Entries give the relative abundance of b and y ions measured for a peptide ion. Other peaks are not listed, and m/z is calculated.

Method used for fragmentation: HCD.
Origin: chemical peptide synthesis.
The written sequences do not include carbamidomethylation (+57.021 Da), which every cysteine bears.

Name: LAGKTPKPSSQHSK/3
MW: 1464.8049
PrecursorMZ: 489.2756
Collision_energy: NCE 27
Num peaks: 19
147.113 60 y1
185.128 220 b2
234.145 80 y2
348.724 40 b7^2+
370.245 50 b4
385.693 430 y7^2+
471.293 100 b5
498.267 80 y9^2+
548.791 180 y10^2+
586.294 150 y5
612.838 60 y11^2+
616.841 70 b12^2+
641.349 999 y12^2+
660.357 50 b13^2+
673.326 70 y6
676.868 649 y13^2+
696.440 70 b7
770.379 350 y7
995.527 90 y9

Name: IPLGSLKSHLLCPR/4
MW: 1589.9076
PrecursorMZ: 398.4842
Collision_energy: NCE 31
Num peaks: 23
175.119 50 y1
211.144 210 b2
272.172 170 y2
398.218 110 y6^2+
423.236 50 y11^3+
432.202 320 y3
441.734 100 y7^2+
460.931 70 y12^3+
467.279 90 b9^2+
468.282 30 b5
493.282 240 y13^3+
505.782 180 y8^2+
523.821 30 b10^2+
545.286 500 y4
562.324 80 y9^2+
605.840 100 y10^2+
634.351 999 y11^2+
658.370 340 y5
660.379 30 b12^2+
690.893 599 y12^2+
795.429 230 y6
882.461 460 y7
1010.556 80 y8

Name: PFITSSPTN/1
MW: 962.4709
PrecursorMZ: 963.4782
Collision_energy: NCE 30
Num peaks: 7
245.128 999 b2
331.161 949 y3
358.213 529 b3
418.193 370 y4
459.260 290 b4
633.324 180 b6
719.357 130 y7

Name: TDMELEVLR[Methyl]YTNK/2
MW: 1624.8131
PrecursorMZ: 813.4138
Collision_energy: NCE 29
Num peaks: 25
147.113 180 y1
217.082 320 b2
261.156 270 y2
348.122 180 b3
362.203 180 y3
477.165 529 b4
525.267 180 y4
575.335 230 y9^2+
590.249 160 b5
639.856 210 y10^2+
695.383 330 y5
705.376 999 y11^2+
719.292 140 b6
762.890 170 y12^2+
808.468 440 y6
818.360 120 b7
907.536 519 y7
1036.579 949 y8
1101.561 180 b9
1149.663 709 y9
1264.624 180 b10
1278.705 330 y10
1365.672 220 b11
1409.746 110 y11
1479.715 210 b12

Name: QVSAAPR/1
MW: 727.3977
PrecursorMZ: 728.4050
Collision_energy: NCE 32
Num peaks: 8
175.119 516 y1
228.134 741 b2
272.172 967 y2
315.166 387 b3
386.203 741 b4
414.246 290 y4
457.241 999 b5
501.278 193 y5

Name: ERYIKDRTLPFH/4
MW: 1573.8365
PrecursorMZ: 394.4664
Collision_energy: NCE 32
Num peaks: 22
156.077 999 y1
200.603 50 y3^2+
286.151 290 b2
303.145 120 y2
321.179 20 b7^3+
354.861 20 b8^3+
385.719 70 y6^2+
392.556 30 b9^3+
400.198 180 y3
403.214 50 b6^2+
424.907 70 b10^3+
430.572 10 y10^3+
443.233 180 y7^2+
449.214 290 b3
481.264 10 b7^2+
482.605 10 y11^3+
507.280 220 y8^2+
513.282 10 y4
531.788 40 b8^2+
562.298 60 b4
563.822 10 y9^2+
588.330 170 b9^2+

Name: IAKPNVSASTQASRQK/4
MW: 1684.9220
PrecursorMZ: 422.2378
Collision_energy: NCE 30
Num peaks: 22
147.113 80 y1
185.128 230 b2
262.663 30 b5^2+
275.171 30 y2
295.174 50 y5^2+
312.197 20 b6^2+
359.204 90 y6^2+
409.728 240 y7^2+
431.272 40 y3
453.244 569 y8^2+
488.762 420 y9^2+
501.274 90 y14^3+
518.305 250 y4
532.278 999 y10^2+
581.812 160 y11^2+
589.342 549 y5
623.388 40 b6
717.400 320 y6
818.448 170 y7
905.480 180 y8
976.517 50 y9
1063.549 120 y10

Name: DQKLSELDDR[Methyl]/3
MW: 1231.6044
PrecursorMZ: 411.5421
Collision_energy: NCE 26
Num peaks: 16
189.135 160 y1
210.098 20 y3^2+
244.093 90 b2
266.640 80 y4^2+
304.162 480 y2
351.177 10 b6^2+
372.188 30 b3
419.188 999 y3
485.272 100 b4
495.267 190 y8^2+
532.273 440 y4
572.304 60 b5
661.315 80 y5
701.346 180 b6
748.347 100 y6
861.431 50 y7

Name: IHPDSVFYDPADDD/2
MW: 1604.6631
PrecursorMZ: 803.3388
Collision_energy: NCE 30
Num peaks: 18
134.045 50 y1
249.072 200 y2
251.150 280 b2
364.099 110 y3
435.136 60 y4
463.230 50 b4
480.235 20 b8^2+
532.189 999 y5
537.748 40 b9^2+
550.262 70 b5
586.275 40 b10^2+
647.216 160 y6
649.330 240 b6
796.399 260 b7
959.462 200 b8
1074.489 609 b9
1242.579 80 b11
1357.606 40 b12

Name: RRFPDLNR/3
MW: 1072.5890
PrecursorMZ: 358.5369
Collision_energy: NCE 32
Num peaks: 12
157.108 350 b2^2+
175.119 440 y1
230.643 100 b3^2+
289.162 250 y2
307.666 110 y5^2+
336.682 999 b5^2+
402.246 749 y3
450.246 150 b7^2+
459.251 120 y7^2+
517.273 480 y4
614.326 320 y5
761.394 110 y6